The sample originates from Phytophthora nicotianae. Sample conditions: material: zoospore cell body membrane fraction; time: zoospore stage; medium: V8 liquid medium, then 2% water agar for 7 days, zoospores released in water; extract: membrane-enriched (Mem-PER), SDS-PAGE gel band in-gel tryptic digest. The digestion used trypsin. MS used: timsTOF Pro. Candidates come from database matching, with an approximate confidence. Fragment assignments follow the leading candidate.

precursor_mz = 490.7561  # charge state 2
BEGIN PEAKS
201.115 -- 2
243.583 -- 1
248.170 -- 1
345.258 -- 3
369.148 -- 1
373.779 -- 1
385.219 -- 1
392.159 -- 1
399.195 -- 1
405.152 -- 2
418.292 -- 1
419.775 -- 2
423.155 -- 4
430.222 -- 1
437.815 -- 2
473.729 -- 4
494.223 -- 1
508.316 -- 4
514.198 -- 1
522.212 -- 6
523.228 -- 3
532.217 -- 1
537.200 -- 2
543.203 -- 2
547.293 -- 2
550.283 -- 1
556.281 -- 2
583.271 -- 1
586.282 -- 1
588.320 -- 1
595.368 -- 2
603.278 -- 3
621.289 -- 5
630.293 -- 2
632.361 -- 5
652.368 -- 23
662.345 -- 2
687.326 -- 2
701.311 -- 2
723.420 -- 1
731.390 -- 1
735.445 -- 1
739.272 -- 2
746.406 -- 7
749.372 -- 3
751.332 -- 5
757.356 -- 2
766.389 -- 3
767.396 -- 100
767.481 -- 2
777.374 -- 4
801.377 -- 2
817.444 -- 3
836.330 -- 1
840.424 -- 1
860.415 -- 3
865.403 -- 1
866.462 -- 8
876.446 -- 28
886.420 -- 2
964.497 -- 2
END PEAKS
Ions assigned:
508.316	y4
652.368	y6
767.396	y7
866.462	y8
749.372	y7-H2O
Putative peptide: NVDGSYVVK (prob. 0.95)
Precursor neutral mass: 979.498 Da | Residues whose order the peaks leave open: G4-S5, Y6-K9